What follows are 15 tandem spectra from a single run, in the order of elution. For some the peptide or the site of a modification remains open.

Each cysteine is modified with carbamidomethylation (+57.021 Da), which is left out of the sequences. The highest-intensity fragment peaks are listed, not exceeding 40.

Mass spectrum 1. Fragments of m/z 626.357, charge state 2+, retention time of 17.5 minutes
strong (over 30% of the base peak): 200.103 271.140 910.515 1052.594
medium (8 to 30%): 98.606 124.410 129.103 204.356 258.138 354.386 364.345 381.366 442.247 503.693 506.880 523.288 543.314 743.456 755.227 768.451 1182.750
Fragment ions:
y1-H2O 129.103
b2 200.103
b3 271.140
internal PKPAE 523.288
y5 543.314
Potential peptides:
1. AQAAAAPKPAEVK (highly likely)
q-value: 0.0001
Organism: Toxoplasma gondii
Measured neutral mass: 1250.699 Da

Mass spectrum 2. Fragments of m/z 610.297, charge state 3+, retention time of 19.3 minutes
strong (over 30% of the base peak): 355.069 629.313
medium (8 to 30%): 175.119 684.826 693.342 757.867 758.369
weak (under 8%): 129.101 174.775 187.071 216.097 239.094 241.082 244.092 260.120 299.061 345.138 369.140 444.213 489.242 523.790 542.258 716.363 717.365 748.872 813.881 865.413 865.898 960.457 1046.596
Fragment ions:
y1 175.119
internal SQ 216.097
b4 444.213
y12^2+ 629.313
y13-NH3^2+ 684.826
y13^2+ 693.342
y14-H2O^2+ 748.872
y14^2+ 757.867
y14^2+ iso1 758.369
y16^2+ 865.413
Potential peptides:
1. VSQEQPSGSVGSERPER (highly likely)
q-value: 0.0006
Organism: Toxoplasma gondii
Measured neutral mass: 1827.869 Da

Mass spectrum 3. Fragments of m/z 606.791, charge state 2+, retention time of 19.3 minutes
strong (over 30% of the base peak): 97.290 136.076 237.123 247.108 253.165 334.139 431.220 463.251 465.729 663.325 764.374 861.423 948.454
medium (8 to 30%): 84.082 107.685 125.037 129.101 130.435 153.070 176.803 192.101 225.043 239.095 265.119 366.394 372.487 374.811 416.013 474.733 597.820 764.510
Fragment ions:
immonium K-NH3 84.082
y1-H2O 129.101
immonium Y 136.076
a2 237.123
b2-H2O 247.108
b2 265.119
b3-H2O 334.139
y9^2+ 431.220
y5 463.251
y10-H2O^2+ 465.729
y10^2+ 474.733
y7 663.325
y8 764.374
y9 861.423
y10 948.454
Potential peptides:
1. YTSPTAETGTGK (highly likely)
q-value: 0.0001
Organism: Toxoplasma gondii
Measured neutral mass: 1211.567 Da

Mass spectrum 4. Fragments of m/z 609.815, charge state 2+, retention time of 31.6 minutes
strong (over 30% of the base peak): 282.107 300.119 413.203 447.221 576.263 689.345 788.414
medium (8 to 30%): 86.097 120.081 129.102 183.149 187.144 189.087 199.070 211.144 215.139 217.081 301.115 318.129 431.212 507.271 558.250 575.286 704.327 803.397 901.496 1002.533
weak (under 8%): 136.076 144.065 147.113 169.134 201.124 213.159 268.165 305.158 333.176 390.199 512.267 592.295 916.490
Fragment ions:
immonium L/I 86.097
y1-H2O 129.102
y1 147.113
internal TL-CO 187.144
a2 189.087
b2-H2O 199.070
internal LV 213.159
internal TL 215.139
b2 217.081
b3-H2O 300.119
internal EGGG 301.115
b3 318.129
y3 333.176
y4 390.199
b4-H2O 413.203
b4 431.212
y5 447.221
b5-H2O 512.267
y6-H2O 558.250
y6 576.263
y7 689.345
y8 788.414
y9 901.496
y10 1002.533
Potential peptides:
1. DTTLVIEGGGEK (almost certain)
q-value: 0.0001
Organism: Toxoplasma gondii
Measured neutral mass: 1217.615 Da

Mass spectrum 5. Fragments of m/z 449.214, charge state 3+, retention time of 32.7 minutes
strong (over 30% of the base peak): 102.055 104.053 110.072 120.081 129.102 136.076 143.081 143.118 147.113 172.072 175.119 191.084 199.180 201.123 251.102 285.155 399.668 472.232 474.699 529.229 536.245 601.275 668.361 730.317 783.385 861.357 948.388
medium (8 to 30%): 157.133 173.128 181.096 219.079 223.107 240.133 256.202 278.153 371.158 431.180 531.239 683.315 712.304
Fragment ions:
immonium E 102.055
immonium M 104.053
immonium H 110.072
y1-H2O 129.102
y1 147.113
b2 172.072
y2 278.153
b3 285.155
y7^2+ 431.180
y4 472.232
y8^2+ 474.699
y9^2+ 531.239
y5 601.275
y6-H2O 712.304
y6 730.317
y7 861.357
y8 948.388
Potential peptides:
1. NGLISMEEGHMK (almost certain)
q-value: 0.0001
Organism: Toxoplasma gondii
Measured neutral mass: 1344.620 Da

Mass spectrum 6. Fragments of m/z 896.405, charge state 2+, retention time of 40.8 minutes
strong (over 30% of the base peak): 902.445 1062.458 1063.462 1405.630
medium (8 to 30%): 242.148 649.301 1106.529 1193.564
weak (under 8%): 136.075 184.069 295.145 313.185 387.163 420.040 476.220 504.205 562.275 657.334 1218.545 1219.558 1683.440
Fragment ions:
b4 387.163
internal PDSGF 504.205
y4 562.275
y5 649.301
y8 902.445
y10 1106.529
y11 1193.564
y13 1405.630
Potential peptides:
1. GTNNPDSGFPGVSWNSR (highly likely)
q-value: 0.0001
Organism: Toxoplasma gondii
Measured neutral mass: 1790.795 Da

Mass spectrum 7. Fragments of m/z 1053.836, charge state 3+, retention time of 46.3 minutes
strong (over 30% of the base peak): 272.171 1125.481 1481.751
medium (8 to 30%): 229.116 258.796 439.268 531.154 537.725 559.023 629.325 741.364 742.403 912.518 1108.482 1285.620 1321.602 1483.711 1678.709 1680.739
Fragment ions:
internal VE 229.116
y2 272.171
y5 629.325
y13^2+ 741.364
y6 742.403
y8 912.518
b11 1125.481
y11 1285.620
b13 1321.602
y13 1481.751
Potential peptides:
1. THTNPTGAESEPVVEEPVDEEAVIDLEPR (highly likely)
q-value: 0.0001
Organism: Toxoplasma gondii
Measured neutral mass: 3158.486 Da

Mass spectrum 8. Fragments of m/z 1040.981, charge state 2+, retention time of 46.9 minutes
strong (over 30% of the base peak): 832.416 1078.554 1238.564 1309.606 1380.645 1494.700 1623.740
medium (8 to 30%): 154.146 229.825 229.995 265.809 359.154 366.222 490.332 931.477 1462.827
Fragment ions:
b4 359.154
y8 832.416
y9 931.477
y10 1078.554
y11 1238.564
y12 1309.606
y13 1380.645
y14 1494.700
y15 1623.740
Potential peptides:
1. TEAGVENAACFVGESEAALR (highly likely)
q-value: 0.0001
Organism: Toxoplasma gondii
Measured neutral mass: 2079.947 Da

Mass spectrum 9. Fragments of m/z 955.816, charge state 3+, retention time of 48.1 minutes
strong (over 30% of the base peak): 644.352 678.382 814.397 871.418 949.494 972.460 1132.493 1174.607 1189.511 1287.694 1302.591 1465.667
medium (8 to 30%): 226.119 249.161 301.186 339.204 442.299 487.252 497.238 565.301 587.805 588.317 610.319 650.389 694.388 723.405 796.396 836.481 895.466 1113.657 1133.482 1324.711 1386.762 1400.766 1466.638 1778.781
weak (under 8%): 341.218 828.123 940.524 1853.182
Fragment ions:
internal PQ 226.119
y3 301.186
internal QIP 339.204
y5 487.252
internal PSSPQ 497.238
b5 565.301
internal PSSPQI 610.319
a6 650.389
b6 678.382
y8-H2O 796.396
y8 814.397
y9 871.418
b9 949.494
y10 972.460
y11 1132.493
b11 1174.607
y12 1189.511
b12 1287.694
y13 1302.591
b13 1400.766
y14 1465.667
Potential peptides:
1. IPPEQIPSSPQIIYLGCTGPTEGEGPK (almost certain)
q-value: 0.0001
Organism: Toxoplasma gondii
Measured neutral mass: 2864.426 Da

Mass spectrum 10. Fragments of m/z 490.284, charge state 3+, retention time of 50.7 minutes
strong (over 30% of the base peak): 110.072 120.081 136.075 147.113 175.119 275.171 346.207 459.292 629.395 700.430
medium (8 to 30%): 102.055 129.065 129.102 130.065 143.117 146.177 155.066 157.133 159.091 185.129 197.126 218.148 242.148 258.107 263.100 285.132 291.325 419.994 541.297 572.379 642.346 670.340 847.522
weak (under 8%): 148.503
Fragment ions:
immonium E 102.055
internal AG 129.065
y1-H2O 129.102
y1 147.113
a2 157.133
b2 185.129
y2 218.148
internal AGL 242.148
internal QE 258.107
y3 275.171
y4 346.207
y5 459.292
b5 541.297
y6 572.379
y7 629.395
a6 642.346
b6 670.340
y8 700.430
Potential peptides:
1. LAVQEEVAGLIAGAK (almost certain)
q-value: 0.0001
Organism: Toxoplasma gondii
Measured neutral mass: 1467.830 Da

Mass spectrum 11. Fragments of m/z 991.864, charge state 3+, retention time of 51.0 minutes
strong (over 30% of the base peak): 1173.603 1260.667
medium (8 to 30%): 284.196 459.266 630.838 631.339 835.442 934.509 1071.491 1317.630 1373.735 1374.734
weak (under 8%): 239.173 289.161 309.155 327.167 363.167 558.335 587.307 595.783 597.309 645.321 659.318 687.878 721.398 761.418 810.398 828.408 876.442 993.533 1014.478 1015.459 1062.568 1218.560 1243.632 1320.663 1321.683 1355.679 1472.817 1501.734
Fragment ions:
b3 284.196
y3 289.161
internal PTQ-H2O 309.155
internal PTQ 327.167
y5 459.266
y6 558.335
y12^2+ 630.838
y12^2+ iso1 631.339
y7 721.398
y8 835.442
y9 934.509
y10 1062.568
y12-NH3 1243.632
y12 1260.667
y14 1472.817
Potential peptides:
1. ALVPTKDEGTVGEGFVIPTQVNYVGLGGR (highly likely)
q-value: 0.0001
Organism: Toxoplasma gondii
Measured neutral mass: 2972.570 Da

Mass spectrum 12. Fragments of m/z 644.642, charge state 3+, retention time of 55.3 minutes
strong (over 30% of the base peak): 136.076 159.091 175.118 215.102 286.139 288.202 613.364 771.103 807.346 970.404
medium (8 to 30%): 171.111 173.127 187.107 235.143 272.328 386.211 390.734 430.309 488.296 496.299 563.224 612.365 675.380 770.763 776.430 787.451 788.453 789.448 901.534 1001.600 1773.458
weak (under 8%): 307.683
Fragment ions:
immonium Y 136.076
immonium W 159.091
y1 175.118
y2 288.202
y5 613.364
y6 776.430
b6 807.346
b7 970.404
Potential peptides:
1. MRNEFEYWYPLDLR (highly likely)
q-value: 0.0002
Organism: Toxoplasma gondii
Measured neutral mass: 1930.904 Da

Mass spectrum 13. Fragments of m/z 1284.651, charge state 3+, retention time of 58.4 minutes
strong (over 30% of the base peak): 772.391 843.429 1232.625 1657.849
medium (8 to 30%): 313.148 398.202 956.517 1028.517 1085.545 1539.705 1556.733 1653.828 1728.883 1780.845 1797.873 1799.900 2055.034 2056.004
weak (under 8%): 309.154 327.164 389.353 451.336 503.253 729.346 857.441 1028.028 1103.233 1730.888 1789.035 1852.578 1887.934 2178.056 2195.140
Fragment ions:
internal PNT 313.148
internal APAS 327.164
internal PASAA 398.202
y5 503.253
b13^2+ 729.346
y8 772.391
y9 843.429
y10 956.517
y21^2+ 1028.028
y11 1085.545
y12 1232.625
b14-NH3 1539.705
b14 1556.733
y16 1657.849
y17 1728.883
b17-NH3 1780.845
b17 1797.873
y18 1799.900
y21 2055.034
b22-NH3 2178.056
Potential peptides:
1. QFLDSQGSLWHSAVLGAPASAAPNTIFELAPTAAEAGR (highly likely)
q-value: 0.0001
Organism: Toxoplasma gondii
Measured neutral mass: 3850.931 Da

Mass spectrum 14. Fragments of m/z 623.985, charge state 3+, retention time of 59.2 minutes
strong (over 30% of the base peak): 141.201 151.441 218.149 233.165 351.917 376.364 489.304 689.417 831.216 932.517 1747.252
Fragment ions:
y2 218.149
a2 233.165
y5 489.304
y7 689.417
y9 932.517
Potential peptides:
1. FLWTNEFDQTVSALAK (highly likely)
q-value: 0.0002
Organism: Toxoplasma gondii
Measured neutral mass: 1868.933 Da

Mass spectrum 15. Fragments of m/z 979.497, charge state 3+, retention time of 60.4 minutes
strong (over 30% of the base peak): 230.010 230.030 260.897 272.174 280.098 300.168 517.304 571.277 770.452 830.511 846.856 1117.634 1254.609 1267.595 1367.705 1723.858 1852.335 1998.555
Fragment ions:
a2 272.174
b2 300.168
y4 517.304
y7 830.511
y9 1117.634
y11 1367.705
y15 1723.858
Potential peptides:
1. LWVGEASTPSANPSATSYTWSLLQTLR (about even)
Measured neutral mass: 2935.469 Da

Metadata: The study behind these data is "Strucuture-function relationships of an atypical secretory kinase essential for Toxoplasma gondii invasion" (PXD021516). The biological material was derived from Toxoplasma gondii GT1. enzyme=trypsin. The instrument used was Q Exactive Plus.